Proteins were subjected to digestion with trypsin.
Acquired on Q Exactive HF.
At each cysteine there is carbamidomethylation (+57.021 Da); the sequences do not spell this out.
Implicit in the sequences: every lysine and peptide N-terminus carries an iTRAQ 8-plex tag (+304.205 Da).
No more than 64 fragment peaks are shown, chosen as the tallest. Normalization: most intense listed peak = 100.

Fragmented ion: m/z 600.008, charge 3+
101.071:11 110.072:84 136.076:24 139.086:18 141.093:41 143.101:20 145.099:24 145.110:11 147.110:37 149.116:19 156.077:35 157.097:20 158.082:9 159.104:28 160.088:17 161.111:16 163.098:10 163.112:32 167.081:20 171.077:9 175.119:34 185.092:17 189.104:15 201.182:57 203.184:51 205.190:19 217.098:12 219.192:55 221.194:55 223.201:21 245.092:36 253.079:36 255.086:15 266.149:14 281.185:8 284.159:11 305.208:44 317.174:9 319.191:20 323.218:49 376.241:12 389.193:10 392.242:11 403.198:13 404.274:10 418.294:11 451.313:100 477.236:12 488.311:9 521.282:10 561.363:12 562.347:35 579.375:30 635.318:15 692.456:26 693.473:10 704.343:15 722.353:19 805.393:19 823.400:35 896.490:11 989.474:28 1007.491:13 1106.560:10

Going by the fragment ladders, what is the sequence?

The precursor at m/z 600.008, charge 3+, has a neutral mass of 1797.002 Da.

y series, C-terminal residue first, counted from water plus a proton (19.018):
y1 451.313: +432.295 = K(+304.21)
y2 579.375: +128.062 = Q
y3 692.456: +113.081 = L/I
Last y -> MH+ (whole peptide): 1105.55 = a gap, not read here

b ions, from the N-terminus, starting at a proton (1.007):
b1 392.242: +391.235 = S with the terminal +304.21
b2 521.282: +129.040 = E
b(n) 635.318: +114.036 = possibly N, or G + G
b(n) 722.353: +87.035 = S
b(n) 823.400: +101.047 = T
b(n) 1007.491: +184.091 = a mass that would fit P + S
b(n) 1106.560: +99.069 = V
The gap from the last b ion to the whole peptide (MH+, less water) is 673.44, which corresponds to a gap, not read here

That gives SE(114.036 Da)ST(184.091 Da)VLQK; these steps do not settle the rest. Mass does not tell L from I, so L stands for either.

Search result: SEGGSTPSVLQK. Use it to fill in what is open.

114.036 = GG (calculated 114.043)
184.091 = PS (calculated 184.085)
Its calculated mass is 1797.009 Da, and the precursor gives 1797.002.

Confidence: almost certain
Marked peaks:
imm. Q: 101.071
int PSV-H2O: 266.149
int PSV: 284.159
whole tag: 305.208
b1: 392.242
y1: 451.313
y6^2: 488.311
b2: 521.282
y2-H2O: 561.363
y2-NH3: 562.347
y2: 579.375
b4: 635.318
y3: 692.456
b5-H2O: 704.343
b5: 722.353
b6-H2O: 805.393
b6: 823.400
b8-H2O: 989.474
b8: 1007.491
b9: 1106.560